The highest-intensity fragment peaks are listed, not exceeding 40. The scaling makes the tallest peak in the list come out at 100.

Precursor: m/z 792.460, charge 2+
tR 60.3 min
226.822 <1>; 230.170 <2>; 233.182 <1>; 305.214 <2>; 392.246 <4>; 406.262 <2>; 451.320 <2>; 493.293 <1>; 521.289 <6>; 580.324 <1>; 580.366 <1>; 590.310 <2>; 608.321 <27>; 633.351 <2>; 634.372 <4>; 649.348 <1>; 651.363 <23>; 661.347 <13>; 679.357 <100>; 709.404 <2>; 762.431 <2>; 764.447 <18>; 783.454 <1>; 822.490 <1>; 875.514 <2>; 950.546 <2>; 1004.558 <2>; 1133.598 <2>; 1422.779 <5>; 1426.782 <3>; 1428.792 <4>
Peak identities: 451.320 = y1 +K[TMTpro] | 580.366 = y2 +E | 709.404 = y3 +E | 822.490 = y4 +L | 950.546 = y5 +Q | 406.262 = b1 +[TMTpro]-T | 634.372 = b3 +LD | 762.431 = b4 +Q | 875.514 = b5 +L | 1004.558 = b6 +E | 1133.598 = b7 +E | 783.454 = prec-H2O 2+ | 305.214 = cleaved tag
Candidates:
* [TMTpro]-TLDQLEEK[TMTpro]	0.90
Chemical formula: C57[13C]14H120N12[15N]4O23 | Calculated monoisotopic mass: 1582.9063 Da | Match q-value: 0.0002 | Order not fixed by the main ion series: L2-D3

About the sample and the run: Digestion of the proteins employed trypsin. Note that the instrument was Orbitrap Fusion Lumos.